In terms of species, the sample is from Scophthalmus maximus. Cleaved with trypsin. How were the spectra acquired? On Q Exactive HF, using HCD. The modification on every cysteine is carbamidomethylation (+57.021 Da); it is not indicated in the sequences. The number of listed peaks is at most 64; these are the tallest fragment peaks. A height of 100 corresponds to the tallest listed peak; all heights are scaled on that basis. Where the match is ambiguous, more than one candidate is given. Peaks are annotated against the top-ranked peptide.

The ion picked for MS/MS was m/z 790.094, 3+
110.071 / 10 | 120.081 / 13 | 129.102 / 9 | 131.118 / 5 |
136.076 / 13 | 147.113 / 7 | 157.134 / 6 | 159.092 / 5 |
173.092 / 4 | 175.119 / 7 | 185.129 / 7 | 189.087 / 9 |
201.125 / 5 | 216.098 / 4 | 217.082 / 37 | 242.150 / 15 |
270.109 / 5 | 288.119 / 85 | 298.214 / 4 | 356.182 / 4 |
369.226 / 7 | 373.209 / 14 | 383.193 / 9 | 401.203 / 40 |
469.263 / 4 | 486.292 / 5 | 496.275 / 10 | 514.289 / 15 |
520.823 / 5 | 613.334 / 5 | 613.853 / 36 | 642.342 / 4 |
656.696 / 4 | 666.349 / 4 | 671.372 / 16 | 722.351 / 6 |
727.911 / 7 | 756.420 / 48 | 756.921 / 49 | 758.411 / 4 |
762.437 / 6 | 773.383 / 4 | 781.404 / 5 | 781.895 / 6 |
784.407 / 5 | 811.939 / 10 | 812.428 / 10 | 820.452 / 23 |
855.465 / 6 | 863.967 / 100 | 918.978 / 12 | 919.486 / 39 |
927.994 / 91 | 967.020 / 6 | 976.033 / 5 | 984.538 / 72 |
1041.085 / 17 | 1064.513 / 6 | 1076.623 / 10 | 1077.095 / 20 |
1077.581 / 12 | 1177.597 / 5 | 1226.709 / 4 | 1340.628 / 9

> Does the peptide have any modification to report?
Nope.

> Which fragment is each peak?
175.119 (y1 +R) | 369.226 (y3 +PP) | 520.823 (y9++) | 1226.709 (y11 +GE) | 613.853 (y11++) | 671.372 (y12++ +D) | 727.911 (y13++ +I) | 756.420 (y14++ +G) | 820.452 (y15++ +Q) | 863.967 (y16++ +S) | 927.994 (y17++ +Q) | 984.538 (y18++ +L) | 1041.085 (y19++ +L) | 217.082 (b2 +SE) | 288.119 (b3 +A) | 401.203 (b4 +L) | 514.289 (b5 +L) | 642.342 (b6 +Q) | 811.939 (y15-NH3++) | 919.486 (y17-NH3++) | 976.033 (y18-NH3++) | 270.109 (b3-H2O) | 383.193 (b4-H2O) | 496.275 (b5-H2O) | 189.087 (a2) | 373.209 (a4) | 486.292 (a5) | 157.134 (internal AL-CO) | 185.129 (internal AL) | 216.098 (internal QS) | 242.150 (internal LQ) | 298.214 (internal ALL) | 120.081 (immonium F) | 756.921 (y14++ isotope)

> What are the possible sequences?
SEALLQSQGIDGEGVVLFRPPR, confident

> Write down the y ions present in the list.
y1, y3, y9, y11, y12, y13, y14, y15, y16, y17, y18 and y19.

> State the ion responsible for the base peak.
m/z 863.967 = y16++; the last 16 residues (SQGIDGEGVVLFRPPR), charge 2+.

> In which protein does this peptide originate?
Protein disulfide-isomerase (SMAX5B_005084, A0A2U9BVT4), residues 178 to 199; it is shared, with other genes numbering 1.

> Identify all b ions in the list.
b2, b3, b4, b5 and b6.